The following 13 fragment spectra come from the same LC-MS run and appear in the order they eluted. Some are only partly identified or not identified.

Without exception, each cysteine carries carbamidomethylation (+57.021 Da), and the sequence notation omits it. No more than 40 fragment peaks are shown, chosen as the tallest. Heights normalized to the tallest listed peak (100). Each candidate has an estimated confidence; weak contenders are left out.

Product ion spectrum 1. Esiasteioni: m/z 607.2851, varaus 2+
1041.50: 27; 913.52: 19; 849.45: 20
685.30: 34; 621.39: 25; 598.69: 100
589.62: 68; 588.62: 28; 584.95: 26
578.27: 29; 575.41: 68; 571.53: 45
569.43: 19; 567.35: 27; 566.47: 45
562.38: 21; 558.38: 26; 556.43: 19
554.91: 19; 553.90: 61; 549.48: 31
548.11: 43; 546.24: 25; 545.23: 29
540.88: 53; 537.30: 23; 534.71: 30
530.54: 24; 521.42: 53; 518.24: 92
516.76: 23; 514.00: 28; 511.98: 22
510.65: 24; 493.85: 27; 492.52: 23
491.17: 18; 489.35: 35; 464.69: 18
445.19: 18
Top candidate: ATGADLHEM[+15.9949]PR [almost certain]
Monoisotopic mass: 1212.5557 Da; Mass error: -0.1 ppm; Backbone bonds with an ion: 4 of 10; Precursor neutral mass: 1212.556 Da
Annotation: y9++ = 521.42, y4 = 548.11, prec-H2O++ = 598.69, y5 = 685.30, y7 = 913.52, y9 = 1041.50

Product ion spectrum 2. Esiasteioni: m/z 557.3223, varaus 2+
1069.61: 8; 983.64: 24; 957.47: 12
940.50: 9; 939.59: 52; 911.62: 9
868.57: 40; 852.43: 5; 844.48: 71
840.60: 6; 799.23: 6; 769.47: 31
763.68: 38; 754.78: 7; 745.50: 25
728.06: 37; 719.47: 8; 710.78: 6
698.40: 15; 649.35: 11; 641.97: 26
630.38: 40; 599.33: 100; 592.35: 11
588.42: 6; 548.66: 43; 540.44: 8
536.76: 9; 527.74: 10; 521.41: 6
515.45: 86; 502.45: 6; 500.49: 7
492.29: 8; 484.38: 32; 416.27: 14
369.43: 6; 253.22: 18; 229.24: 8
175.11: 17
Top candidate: IRVDDVAVAR [almost certain]
Monoisotopic mass: 1112.6302 Da; Mass error: -0.1 ppm; Backbone bonds with an ion: 8 of 9; Precursor neutral mass: 1112.630 Da
Annotation: y1 = 175.11, y2-NH3 = 229.24, b2-NH3 = 253.22, b3 = 369.43, y4 = 416.27, b4 = 484.38, y5 = 515.45, prec-H2O++ = 548.66, b5 = 599.33, y6 = 630.38, b6 = 698.40, y7 = 745.50, b7 = 769.47, a8 = 840.60, y8 = 844.48, b8 = 868.57, b9 = 939.59, b9 M+1 = 940.50, y9-NH3 = 983.64

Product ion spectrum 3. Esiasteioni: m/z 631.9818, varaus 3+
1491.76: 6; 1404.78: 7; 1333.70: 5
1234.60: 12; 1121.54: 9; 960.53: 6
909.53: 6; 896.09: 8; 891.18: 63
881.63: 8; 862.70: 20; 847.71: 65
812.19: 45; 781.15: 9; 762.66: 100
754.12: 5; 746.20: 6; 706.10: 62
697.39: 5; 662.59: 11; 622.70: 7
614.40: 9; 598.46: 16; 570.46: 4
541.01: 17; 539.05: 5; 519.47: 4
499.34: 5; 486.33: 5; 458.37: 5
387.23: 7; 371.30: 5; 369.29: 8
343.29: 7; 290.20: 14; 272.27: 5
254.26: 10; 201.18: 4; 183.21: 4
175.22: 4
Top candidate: LSAVLSQDGERYAVDDR [almost certain]
Monoisotopic mass: 1892.9228 Da; Mass error: +0.4 ppm; Backbone bonds with an ion: 10 of 16; Precursor neutral mass: 1892.924 Da
Annotation: y1 = 175.22, b2-H2O = 183.21, b2 = 201.18, b3-H2O = 254.26, y2 = 290.20, a4 = 343.29, b4 = 371.30, y3-H2O = 387.23, y4-H2O = 486.33, y9++ = 541.01, y10++ = 598.46, y11++ = 662.59, y12++ = 706.10, y13++ = 762.66, y14++ = 812.19, y15++ = 847.71, y16++ = 891.18

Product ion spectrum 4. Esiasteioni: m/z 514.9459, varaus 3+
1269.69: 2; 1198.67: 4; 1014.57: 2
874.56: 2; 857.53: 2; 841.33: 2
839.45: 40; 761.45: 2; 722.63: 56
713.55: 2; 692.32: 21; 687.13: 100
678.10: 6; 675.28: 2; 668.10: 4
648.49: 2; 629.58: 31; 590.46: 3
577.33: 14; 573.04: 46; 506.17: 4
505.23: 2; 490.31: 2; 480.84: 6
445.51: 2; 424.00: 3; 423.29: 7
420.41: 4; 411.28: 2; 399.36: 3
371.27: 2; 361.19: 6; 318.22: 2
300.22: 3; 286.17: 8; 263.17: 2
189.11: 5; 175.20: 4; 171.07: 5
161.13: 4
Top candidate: VADLIADRVGATADR [almost certain]
Monoisotopic mass: 1541.8162 Da; Mass error: -0.2 ppm; Backbone bonds with an ion: 10 of 14; Precursor neutral mass: 1541.816 Da
Annotation: b2 = 171.07, y1 = 175.20, b3 = 286.17, y3 = 361.19, a4 = 371.27, b4 = 399.36, y8++ = 423.29, y9++ = 480.84, b10++ = 506.17, y11++ = 573.04, y6 = 590.46, y12++ = 629.58, y13-H2O++ = 678.10, y13++ = 687.13, y14++ = 722.63, y10-NH3 = 1014.57

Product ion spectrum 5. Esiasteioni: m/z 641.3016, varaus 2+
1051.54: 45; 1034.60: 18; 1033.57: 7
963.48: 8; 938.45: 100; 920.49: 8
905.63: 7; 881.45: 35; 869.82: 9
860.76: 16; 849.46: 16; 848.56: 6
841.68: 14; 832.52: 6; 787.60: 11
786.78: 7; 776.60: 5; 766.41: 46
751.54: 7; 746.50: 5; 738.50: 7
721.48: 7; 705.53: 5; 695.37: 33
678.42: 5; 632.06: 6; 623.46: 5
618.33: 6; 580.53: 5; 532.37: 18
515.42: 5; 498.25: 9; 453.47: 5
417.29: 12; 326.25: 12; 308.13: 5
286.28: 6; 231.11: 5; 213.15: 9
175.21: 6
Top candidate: ETLGDAYDLER [almost certain]
Monoisotopic mass: 1280.5885 Da; Mass error: +0.1 ppm; Backbone bonds with an ion: 8 of 10; Precursor neutral mass: 1280.589 Da
Annotation: y1 = 175.21, b2-H2O = 213.15, b2 = 231.11, y2-H2O = 286.28, b3-H2O = 326.25, y3 = 417.29, b5-H2O = 498.25, y4-NH3 = 515.42, y4 = 532.37, y5-NH3 = 678.42, y5 = 695.37, y6 = 766.41, y7 = 881.45, y8-H2O = 920.49, y8 = 938.45, y9-H2O = 1033.57, y9-NH3 = 1034.60, y9 = 1051.54

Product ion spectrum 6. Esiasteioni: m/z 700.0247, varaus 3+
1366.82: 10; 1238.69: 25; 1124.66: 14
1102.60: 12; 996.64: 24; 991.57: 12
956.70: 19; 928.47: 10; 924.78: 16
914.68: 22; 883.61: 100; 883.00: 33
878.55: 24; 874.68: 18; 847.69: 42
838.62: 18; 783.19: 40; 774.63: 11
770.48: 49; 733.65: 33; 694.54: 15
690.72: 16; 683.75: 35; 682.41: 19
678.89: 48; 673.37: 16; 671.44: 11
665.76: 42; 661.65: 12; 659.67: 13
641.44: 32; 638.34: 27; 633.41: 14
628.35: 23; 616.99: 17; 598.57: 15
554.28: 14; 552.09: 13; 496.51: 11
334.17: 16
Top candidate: DAM[+15.9949]AEVVKNQLLESHLER [almost certain]
Monoisotopic mass: 2097.0525 Da; Mass error: -0.1 ppm; Backbone bonds with an ion: 12 of 17; Precursor neutral mass: 2097.052 Da
Annotation: b3 = 334.17, b10++ = 552.09, b6 = 633.41, y16+++ = 638.34, y5 = 641.44, y11++ = 683.75, y12++ = 733.65, y6 = 770.48, y13++ = 783.19, y14-H2O++ = 838.62, y14++ = 847.69, y15++ = 883.00, y7 = 883.61, y16++ = 956.70, y8 = 996.64, b10 = 1102.60, y9 = 1124.66, y10 = 1238.69, y11 = 1366.82

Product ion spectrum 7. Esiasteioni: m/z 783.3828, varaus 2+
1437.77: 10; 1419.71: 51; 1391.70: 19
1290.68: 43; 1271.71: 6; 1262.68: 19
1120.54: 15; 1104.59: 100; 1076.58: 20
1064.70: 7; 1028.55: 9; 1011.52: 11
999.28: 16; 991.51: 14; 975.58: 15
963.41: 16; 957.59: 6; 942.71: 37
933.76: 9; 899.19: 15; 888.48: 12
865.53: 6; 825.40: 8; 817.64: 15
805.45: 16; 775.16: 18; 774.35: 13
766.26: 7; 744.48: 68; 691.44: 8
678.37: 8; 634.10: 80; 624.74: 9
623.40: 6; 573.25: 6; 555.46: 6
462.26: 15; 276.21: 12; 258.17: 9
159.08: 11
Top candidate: LADVRGEFSEWEK [almost certain]
Monoisotopic mass: 1564.7522 Da; Mass error: -0.7 ppm; Backbone bonds with an ion: 9 of 12; Precursor neutral mass: 1564.751 Da
Annotation: immonium W = 159.08, y2-H2O = 258.17, y2 = 276.21, y3 = 462.26, b5 = 555.46, y4-H2O = 573.25, y10++ = 634.10, y5 = 678.37, y11++ = 691.44, prec-H2O++ = 774.35, y6 = 825.40, b8 = 888.48, b9-H2O = 957.59, b9 = 975.58, y8 = 1011.52, a10 = 1076.58, b10 = 1104.59, a11 = 1262.68, b11 = 1290.68, a12 = 1391.70, b12 = 1419.71

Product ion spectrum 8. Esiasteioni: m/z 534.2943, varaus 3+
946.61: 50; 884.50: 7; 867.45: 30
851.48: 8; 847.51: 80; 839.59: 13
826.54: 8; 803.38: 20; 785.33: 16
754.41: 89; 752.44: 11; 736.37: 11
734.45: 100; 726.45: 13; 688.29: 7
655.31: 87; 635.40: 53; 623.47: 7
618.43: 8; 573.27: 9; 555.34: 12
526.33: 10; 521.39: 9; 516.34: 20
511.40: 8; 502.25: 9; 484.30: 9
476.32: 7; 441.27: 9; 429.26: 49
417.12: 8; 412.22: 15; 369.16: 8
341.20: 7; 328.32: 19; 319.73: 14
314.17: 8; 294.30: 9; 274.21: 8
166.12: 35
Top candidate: KGENPEVIVNNLFK [almost certain]
Monoisotopic mass: 1599.8621 Da; Mass error: -0.6 ppm; Backbone bonds with an ion: 8 of 13; Precursor neutral mass: 1599.861 Da
Annotation: y2 = 294.30, b6++ = 328.32, b4-NH3 = 412.22, b4 = 429.26, y4 = 521.39, b5 = 526.33, y5-NH3 = 618.43, y5 = 635.40, b6 = 655.31, y6 = 734.45, b7-H2O = 736.37, b7 = 754.41, y7 = 847.51, b8 = 867.45, y8 = 946.61

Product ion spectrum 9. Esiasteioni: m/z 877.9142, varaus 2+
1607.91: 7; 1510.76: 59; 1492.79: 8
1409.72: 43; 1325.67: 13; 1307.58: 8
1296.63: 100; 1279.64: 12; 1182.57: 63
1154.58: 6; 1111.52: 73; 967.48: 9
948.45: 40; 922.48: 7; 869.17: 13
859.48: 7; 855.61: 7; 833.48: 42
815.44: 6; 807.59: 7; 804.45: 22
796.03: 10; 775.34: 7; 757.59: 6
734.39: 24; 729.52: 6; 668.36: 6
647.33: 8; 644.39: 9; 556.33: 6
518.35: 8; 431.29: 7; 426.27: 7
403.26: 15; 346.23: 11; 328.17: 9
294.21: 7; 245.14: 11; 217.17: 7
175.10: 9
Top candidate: FPTLNAYDVSEDLDR [almost certain]
Monoisotopic mass: 1753.8159 Da; Mass error: -1.2 ppm; Backbone bonds with an ion: 13 of 14; Precursor neutral mass: 1753.814 Da
Annotation: y1 = 175.10, a2 = 217.17, b2 = 245.14, b3-H2O = 328.17, b3 = 346.23, y3 = 403.26, a4 = 431.29, y4 = 518.35, b5-NH3 = 556.33, b6 = 644.39, y5 = 647.33, y6 = 734.39, y14++ = 804.45, b7 = 807.59, y7-H2O = 815.44, y7 = 833.48, prec-H2O++ = 869.17, b8 = 922.48, y8 = 948.45, y9 = 1111.52, y10 = 1182.57, y11-NH3 = 1279.64, y11 = 1296.63, y12 = 1409.72, y13-H2O = 1492.79, y13 = 1510.76, y14 = 1607.91

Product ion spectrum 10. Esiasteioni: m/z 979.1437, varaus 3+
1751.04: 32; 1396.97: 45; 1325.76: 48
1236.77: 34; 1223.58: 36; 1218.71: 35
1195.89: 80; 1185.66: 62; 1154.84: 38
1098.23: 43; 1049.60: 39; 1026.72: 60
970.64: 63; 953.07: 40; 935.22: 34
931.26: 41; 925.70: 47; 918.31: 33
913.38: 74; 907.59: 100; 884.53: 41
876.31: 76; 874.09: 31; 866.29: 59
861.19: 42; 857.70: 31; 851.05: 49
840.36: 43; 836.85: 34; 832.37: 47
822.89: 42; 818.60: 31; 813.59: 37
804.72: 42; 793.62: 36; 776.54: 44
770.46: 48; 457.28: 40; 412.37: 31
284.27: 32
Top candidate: SEPWKLVDDDPEEAAQVIHDCVAIAK [highly likely]
Monoisotopic mass: 2934.4069 Da; Mass error: +0.8 ppm; Backbone bonds with an ion: 8 of 25; Precursor neutral mass: 2934.409 Da
Annotation: y8++ = 457.28, y21+++ = 770.46, y7 = 776.54, b7 = 840.36, y16++ = 876.31, y24+++ = 907.59, y8 = 913.38, y9 = 1026.72, y20++ = 1098.23, y21++ = 1154.84, b10 = 1185.66, y16 = 1751.04

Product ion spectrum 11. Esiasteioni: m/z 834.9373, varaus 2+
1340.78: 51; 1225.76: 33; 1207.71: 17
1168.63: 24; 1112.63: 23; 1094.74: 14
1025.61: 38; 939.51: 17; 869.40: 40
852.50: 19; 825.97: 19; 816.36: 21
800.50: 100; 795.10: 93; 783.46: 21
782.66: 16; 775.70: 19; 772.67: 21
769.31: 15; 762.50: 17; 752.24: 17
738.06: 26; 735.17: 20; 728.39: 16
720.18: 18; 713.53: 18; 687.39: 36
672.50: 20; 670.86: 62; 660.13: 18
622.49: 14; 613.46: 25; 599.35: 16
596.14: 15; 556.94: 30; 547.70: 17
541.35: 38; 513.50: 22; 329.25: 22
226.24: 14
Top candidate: KGMKLELPQSIDYF [almost certain]
Monoisotopic mass: 1667.8593 Da; Mass error: +0.5 ppm; Backbone bonds with an ion: 6 of 13; Precursor neutral mass: 1667.860 Da
Annotation: y2 = 329.25, b9++ = 513.50, b5-NH3 = 541.35, b10++ = 556.94, b11++ = 613.46, b12++ = 670.86, b6 = 687.39, b7-NH3 = 783.46, b7 = 800.50, prec-H2O++ = 825.97, y7 = 869.40, b9 = 1025.61, b10 = 1112.63, b11-H2O = 1207.71, b11 = 1225.76, b12 = 1340.78

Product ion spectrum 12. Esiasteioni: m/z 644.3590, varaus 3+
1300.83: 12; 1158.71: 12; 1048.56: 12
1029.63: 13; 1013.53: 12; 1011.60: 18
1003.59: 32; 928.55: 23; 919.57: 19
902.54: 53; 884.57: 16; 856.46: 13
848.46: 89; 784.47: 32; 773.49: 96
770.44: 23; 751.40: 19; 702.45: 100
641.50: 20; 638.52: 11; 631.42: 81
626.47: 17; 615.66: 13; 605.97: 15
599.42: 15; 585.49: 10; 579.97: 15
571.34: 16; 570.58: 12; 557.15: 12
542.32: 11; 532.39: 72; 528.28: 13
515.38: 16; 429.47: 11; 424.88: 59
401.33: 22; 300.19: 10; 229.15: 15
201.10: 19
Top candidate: VKTQAIESATEAAVMILR [about even]; or VKTQAIESATEAAVMLLR [about even]
Precursor neutral mass: 1930.055 Da
Annotation (first sequence): y3++ = 201.10, b4++ = 229.15, y3 = 401.33, b8++ = 429.47, b10++ or y4-NH3 = 515.38, b5 = 528.28, y4 = 532.39, b11++ = 579.97, b12++ = 615.66, y5 = 631.42, prec-H2O+++ = 638.52, b6 = 641.50, y6 = 702.45, b7 = 770.44, y7 = 773.49, y8-H2O = 884.57, y8 = 902.54, b9 = 928.55, y9 = 1003.59, b10-H2O = 1011.60, b10 = 1029.63, b11 = 1158.71, b13 = 1300.83

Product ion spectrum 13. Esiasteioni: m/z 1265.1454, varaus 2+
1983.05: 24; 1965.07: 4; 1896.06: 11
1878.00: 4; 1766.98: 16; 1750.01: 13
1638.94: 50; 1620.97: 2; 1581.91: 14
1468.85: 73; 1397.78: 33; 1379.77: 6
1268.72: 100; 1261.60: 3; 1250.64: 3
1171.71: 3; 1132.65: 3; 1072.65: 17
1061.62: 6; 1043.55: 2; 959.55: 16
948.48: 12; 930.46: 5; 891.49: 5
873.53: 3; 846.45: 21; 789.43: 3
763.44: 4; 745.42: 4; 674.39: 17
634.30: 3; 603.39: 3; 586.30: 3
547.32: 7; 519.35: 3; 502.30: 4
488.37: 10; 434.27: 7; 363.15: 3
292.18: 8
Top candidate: AAYQLSEQGIAEPVLLGDADEIAR [almost certain]
Monoisotopic mass: 2528.2758 Da; Mass error: +0.2 ppm; Backbone bonds with an ion: 17 of 23; Precursor neutral mass: 2528.276 Da
Annotation: b4 = 434.27, y4 = 488.37, a5 = 519.35, b5 = 547.32, y5-NH3 = 586.30, y5 = 603.39, b6 = 634.30, y6 = 674.39, b7-H2O = 745.42, b7 = 763.44, y7 = 789.43, y8 = 846.45, b8-H2O = 873.53, b8 = 891.49, b9-H2O = 930.46, b9 = 948.48, y9 = 959.55, b10-H2O = 1043.55, b10 = 1061.62, y10 = 1072.65, b11 = 1132.65, y11 = 1171.71, y12-H2O = 1250.64, b12 = 1261.60, y12 = 1268.72, y13-H2O = 1379.77, y13 = 1397.78, y14 = 1468.85, y15 = 1581.91, y16-H2O = 1620.97, y16 = 1638.94, y17-NH3 = 1750.01, y17 = 1766.98, y18-H2O = 1878.00, y18 = 1896.06, y19-H2O = 1965.07, y19 = 1983.05

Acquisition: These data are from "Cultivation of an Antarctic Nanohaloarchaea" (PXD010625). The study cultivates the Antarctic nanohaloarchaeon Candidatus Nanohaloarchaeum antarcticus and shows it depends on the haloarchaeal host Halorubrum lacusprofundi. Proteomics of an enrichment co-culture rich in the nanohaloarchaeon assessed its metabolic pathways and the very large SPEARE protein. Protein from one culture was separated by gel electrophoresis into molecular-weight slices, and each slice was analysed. Cell pellet bead-beaten in RIPA buffer; proteins separated on 3-8% Tris-acetate gel, silver-stained, sliced by size range, reduced, alkylated, trypsin-digested in gel; nanoLC-MS/MS on Orbitrap Fusion Lumos. Experimental condition: run type: fraction series; organism: Candidatus Nanohaloarchaeum antarcticus with Halorubrum lacusprofundi (enrichment co-culture); material: cells (whole cell protein extract); extract: SDS-PAGE gel slice, in-gel trypsin digest; fraction: gel slice 95-175 kDa. Digestion was done with trypsin. For these measurements the instrument was Orbitrap Fusion Lumos. Low-resolution MS/MS; allow 0.5 m/z on fragment masses.